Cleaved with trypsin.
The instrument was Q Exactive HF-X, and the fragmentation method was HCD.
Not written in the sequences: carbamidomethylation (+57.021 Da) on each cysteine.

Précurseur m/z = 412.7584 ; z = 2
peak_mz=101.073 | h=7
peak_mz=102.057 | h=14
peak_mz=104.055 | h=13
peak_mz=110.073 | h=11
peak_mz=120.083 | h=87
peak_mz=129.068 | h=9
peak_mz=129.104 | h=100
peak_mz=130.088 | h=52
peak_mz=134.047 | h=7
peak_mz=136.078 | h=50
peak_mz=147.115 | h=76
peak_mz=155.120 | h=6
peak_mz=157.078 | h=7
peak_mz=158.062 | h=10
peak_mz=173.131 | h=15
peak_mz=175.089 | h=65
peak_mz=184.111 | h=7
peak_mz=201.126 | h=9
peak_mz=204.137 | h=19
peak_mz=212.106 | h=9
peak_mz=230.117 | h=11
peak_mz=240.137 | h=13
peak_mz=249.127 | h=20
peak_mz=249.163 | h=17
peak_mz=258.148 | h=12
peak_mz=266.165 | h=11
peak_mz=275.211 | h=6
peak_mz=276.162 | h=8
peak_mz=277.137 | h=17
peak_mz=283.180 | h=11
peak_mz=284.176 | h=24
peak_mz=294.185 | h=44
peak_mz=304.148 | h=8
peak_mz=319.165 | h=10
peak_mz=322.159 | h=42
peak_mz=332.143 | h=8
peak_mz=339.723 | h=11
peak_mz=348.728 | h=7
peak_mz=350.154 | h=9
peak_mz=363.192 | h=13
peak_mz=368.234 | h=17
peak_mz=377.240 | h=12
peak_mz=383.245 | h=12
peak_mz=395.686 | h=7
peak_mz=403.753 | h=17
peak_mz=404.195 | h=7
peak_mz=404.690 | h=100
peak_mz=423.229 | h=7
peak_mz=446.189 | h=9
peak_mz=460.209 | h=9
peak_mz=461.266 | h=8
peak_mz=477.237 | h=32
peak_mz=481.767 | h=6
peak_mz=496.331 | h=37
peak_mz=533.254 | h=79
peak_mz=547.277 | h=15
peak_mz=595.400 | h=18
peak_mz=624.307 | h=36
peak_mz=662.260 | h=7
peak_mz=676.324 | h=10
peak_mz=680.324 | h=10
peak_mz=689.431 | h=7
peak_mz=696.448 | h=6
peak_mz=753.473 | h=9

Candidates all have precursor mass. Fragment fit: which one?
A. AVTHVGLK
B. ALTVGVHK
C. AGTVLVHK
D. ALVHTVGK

Option C, AGTVLVHK.

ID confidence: confident
What each peak is:
101.07  a2
110.07  imm(H)
129.07  b2
129.10  y1-H2O
130.09  y1-NH3
147.12  y1
212.11  b3-H2O
230.12  b3
240.14  int(GTV-H2O)
258.15  int(GTV)
266.17  y2-H2O
284.18  y2
339.72  y6-H2O 2+
348.73  y6 2+
368.23  y7-H2O 2+
377.24  y7 2+
383.25  y3
403.75  parent-H2O 2+
496.33  y4
595.40  y5
696.45  y6
753.47  y7